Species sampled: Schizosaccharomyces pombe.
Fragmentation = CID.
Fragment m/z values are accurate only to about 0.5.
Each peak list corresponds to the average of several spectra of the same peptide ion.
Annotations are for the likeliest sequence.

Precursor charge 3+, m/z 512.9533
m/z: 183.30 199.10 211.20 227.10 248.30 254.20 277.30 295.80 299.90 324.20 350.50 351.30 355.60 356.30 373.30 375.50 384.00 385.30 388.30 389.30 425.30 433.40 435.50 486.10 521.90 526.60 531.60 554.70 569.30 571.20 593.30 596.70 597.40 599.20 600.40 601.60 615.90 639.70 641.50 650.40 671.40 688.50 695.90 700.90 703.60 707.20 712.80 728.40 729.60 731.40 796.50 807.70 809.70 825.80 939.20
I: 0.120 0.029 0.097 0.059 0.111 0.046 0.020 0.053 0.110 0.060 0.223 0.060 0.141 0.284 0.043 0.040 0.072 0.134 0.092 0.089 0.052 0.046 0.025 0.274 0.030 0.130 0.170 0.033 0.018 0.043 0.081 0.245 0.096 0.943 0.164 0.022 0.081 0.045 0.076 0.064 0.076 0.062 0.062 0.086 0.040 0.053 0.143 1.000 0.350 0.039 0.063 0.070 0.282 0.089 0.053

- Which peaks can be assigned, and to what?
  y5 599.20 | y6 712.80 | y7 809.70 | y11(2+) 641.50 | b6 597.40 | b7 728.40 | b10(2+) 526.60 | b7 isotope 729.60

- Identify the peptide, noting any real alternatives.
  E[Glu->pyro-Glu]GSLDLMPLIPTIR [99%]

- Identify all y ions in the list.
  y5, y6, y7 and y11.

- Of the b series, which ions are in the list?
  b6, b7 and b10.

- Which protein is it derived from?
  UV-damage endonuclease (uve1, Q10988), residues 472 to 485.